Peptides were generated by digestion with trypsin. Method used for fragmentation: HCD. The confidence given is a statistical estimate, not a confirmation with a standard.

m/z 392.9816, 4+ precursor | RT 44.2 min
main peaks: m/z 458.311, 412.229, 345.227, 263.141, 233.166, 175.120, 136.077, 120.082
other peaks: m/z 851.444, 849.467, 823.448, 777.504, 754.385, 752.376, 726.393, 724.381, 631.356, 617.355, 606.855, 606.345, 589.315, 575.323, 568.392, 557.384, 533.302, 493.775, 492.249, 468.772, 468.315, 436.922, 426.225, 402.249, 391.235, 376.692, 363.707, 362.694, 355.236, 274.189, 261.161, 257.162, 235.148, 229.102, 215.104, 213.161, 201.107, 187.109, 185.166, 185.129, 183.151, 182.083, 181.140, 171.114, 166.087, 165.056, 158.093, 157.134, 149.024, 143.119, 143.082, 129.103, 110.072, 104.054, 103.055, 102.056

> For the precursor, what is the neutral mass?
Mass (neutral) 1567.897 Da, computed as (m/z − 1.00728) × 4.

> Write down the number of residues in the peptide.
13 amino acid residues.

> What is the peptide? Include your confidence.
FLPPKHEYVLAVR
Posterior probability: 99%

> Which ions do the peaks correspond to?
y1 175.12, y2 274.19, y3 345.23, y4 458.31, y5 557.38, y8 2+ 493.78, y11 3+ 436.92, b2 261.16, b7 849.47, y1-NH3 158.09, y2-NH3 257.16, a2 233.17, AV-CO internal 143.12, LA-CO internal 157.13, AV internal 171.11, LA internal 185.13, VL-CO internal 185.17, VL internal 213.16, YV internal 263.14, PPKHE internal 589.32, PPKHEY internal 752.38, immonium E 102.06, immonium H 110.07, immonium F 120.08, immonium Y 136.08

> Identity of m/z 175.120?
For m/z 175.120, the assignment is y1: the last residue (R), charge 1+.

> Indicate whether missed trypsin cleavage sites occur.
Missed cleavages: 1; C-terminal to K5.

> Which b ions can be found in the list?
b2 and b7.

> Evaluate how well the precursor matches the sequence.
Taking 392.9791 as the calculated m/z, the error equals +6.2 ppm.